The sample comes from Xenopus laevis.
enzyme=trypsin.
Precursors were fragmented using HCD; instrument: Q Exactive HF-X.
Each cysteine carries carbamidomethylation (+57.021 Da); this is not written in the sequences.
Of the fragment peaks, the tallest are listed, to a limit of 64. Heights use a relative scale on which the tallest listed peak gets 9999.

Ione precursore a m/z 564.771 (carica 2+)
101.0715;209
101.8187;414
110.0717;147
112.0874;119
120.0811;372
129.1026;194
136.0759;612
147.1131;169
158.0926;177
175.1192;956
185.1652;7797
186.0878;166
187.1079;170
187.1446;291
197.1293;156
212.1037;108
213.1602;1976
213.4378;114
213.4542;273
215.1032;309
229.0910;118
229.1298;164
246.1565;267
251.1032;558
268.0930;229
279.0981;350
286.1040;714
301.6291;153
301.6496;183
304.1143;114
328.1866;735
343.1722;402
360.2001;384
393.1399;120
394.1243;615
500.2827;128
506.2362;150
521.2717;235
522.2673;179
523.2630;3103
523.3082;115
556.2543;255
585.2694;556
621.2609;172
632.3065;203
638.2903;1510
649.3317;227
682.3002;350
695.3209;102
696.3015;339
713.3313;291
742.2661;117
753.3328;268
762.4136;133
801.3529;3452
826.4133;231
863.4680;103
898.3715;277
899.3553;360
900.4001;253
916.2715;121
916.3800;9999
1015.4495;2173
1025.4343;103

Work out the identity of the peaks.
imm(R-NH3) (112.0874), imm(Y) (136.0759), y1-NH3 (158.0926), y1 (175.1192), a2 (185.1652), int NA (186.0878), int VD-CO (187.1079), b2 (213.1602), int VD (215.1032), y2-NH3 (229.1298), y2 (246.1565), int DY-CO (251.1032), int DY (279.0981), b3 (328.1866), y3-NH3 (343.1722), y3 (360.2001), int DYN (393.1399), int DYD (394.1243), y4-NH3 (506.2362), y4 (523.2630), precursor-NH3++ (556.2543), y5-NH3 (621.2609), y5 (638.2903), y6 (801.3529), y7-H2O (898.3715), y7-NH3 (899.3553), y7 (916.3800), y8 (1015.4495)

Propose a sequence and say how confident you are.
IVDYDYNAR
Match probability: 99%
Also possible: none found
Another precursor seems to contribute: DSTLQGSM[+15.9949]FK, charge 2, m/z 565.26; its peaks: y1 (147.1131), b3 (304.1143), y5 (585.2694), y6 (713.3313), y7 (826.4133)